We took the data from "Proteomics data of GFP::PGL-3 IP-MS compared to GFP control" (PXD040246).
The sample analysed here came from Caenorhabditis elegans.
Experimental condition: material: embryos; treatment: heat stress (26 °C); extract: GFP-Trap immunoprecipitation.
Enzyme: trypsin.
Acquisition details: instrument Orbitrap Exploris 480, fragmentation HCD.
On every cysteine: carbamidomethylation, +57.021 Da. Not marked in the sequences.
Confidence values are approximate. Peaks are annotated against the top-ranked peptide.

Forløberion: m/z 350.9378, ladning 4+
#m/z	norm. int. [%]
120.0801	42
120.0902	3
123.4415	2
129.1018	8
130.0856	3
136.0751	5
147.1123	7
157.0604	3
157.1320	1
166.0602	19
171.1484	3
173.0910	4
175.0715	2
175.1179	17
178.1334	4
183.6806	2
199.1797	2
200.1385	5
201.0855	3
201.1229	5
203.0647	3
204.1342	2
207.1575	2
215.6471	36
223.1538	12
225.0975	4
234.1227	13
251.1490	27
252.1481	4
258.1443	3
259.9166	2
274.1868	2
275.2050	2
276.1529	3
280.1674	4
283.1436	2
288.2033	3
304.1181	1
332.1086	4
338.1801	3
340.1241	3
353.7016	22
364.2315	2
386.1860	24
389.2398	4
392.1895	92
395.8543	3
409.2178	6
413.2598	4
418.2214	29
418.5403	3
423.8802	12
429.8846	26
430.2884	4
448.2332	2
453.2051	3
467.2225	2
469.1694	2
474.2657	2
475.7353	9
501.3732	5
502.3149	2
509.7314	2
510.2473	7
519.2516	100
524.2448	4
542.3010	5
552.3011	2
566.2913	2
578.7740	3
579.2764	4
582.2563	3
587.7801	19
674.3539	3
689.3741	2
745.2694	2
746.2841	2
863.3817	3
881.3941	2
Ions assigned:
120.0801: immonium F
175.0715: int SD-CO
175.1179: y1
199.1797: a2
203.0647: int SD
215.6471: y3++
223.1538: int LH-CO
225.0975: int HS
251.1490: int LH
280.1674: y4++
332.1086: int SDE
338.1801: int LHS
340.1241: int HSD
353.7016: y5++
364.2315: b3
392.1895: y9+++
409.2178: y6-H2O++
413.2598: y3-NH3
418.2214: y6++
429.8846: y10+++
430.2884: y3
453.2051: int LHSD
467.2225: y7-NH3++
475.7353: y7++
510.2473: y8-H2O++
519.2516: y8++
542.3010: y4-NH3
566.2913: b5
578.7740: y9-H2O++
579.2764: y9-H2O++ isotope
587.7801: y9++
689.3741: y5-NH3
Shortlist:
1. LLHSDEFEVRR	0.99
Modifications: none
Elemental formula: C61H97N19O19
Precursor mass error: +0.9 ppm
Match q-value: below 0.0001
Protein: Transforming acid coiled-coil-containing protein 1 (tac-1, G5ECG0)
Location: 72-82
Organism: Caenorhabditis elegans
Stretches of unproven order: V9-R10